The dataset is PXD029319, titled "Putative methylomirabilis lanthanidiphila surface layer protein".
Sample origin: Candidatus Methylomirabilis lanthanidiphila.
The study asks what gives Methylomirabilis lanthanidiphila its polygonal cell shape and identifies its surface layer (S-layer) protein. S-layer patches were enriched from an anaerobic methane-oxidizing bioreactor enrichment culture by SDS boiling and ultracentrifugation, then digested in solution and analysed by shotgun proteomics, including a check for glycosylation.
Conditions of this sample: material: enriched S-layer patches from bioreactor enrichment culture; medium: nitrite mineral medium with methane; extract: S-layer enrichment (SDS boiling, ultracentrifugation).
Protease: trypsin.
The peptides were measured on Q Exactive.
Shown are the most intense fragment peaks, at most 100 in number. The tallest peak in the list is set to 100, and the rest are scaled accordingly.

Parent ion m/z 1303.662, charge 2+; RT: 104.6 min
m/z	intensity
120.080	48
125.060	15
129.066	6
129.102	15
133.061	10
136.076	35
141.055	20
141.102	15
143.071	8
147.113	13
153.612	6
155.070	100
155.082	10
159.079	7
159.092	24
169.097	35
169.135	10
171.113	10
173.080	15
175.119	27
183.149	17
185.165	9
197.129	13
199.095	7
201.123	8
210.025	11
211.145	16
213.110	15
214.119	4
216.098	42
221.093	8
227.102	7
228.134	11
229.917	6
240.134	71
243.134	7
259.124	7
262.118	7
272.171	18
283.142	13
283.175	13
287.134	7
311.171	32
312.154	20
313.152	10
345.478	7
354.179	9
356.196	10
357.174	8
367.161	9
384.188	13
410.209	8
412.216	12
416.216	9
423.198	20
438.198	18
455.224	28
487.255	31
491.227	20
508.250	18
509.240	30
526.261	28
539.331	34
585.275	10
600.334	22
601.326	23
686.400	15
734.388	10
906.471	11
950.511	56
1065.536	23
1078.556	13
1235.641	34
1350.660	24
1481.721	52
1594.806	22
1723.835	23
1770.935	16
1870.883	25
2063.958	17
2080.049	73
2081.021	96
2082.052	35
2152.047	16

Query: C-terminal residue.
Residue: arginine (R).

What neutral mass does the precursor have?
In daltons, 2605.309, from (m/z − 1.00728) × 2.

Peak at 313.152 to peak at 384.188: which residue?
The observed gap, 71.036, agrees with the residue mass of alanine (A), 71.037.

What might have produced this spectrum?
TNPAAAPIFELMDAVDTYFPAPVR
Confidence in the match: near certain, 98%
Alternative assignments: nothing close

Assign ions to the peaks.
2081.02 [y18], 240.13 [internal PAA], 950.51 [y8], 1481.72 [y13], 120.08 [imm F], 216.10 [b2], 136.08 [imm Y], 169.10 [internal PA], 1235.64 [y11], 539.33 [y5], 311.17 [internal PAAA], 487.26 [internal PIFE], 509.24 [b6-NH3], 526.26 [b6], 455.22 [b5], 175.12 [y1], 1350.66 [y12], 1723.84 [y15], 1065.54 [y9], 1594.81 [y14], 508.25 [b6-H2O], 438.20 [b5-NH3], 183.15 [internal PI-CO], 211.15 [internal PI], 686.40 [y6], 141.10 [internal PA-CO], 384.19 [b4], 283.14 [internal NPA], 197.13 [internal PV], 171.11 [internal AV], 313.15 [b3], 356.20 [a4], 169.14 [internal PV-CO], 367.16 [b4-NH3], 354.18 [internal NPAA], 243.13 [internal EL], 214.12 [internal AAA]

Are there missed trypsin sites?
No.

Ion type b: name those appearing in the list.
b2, b3, b4, b5 and b6.

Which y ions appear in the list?
y1, y5, y6, y8, y9, y11, y12, y13, y14, y15 and y18.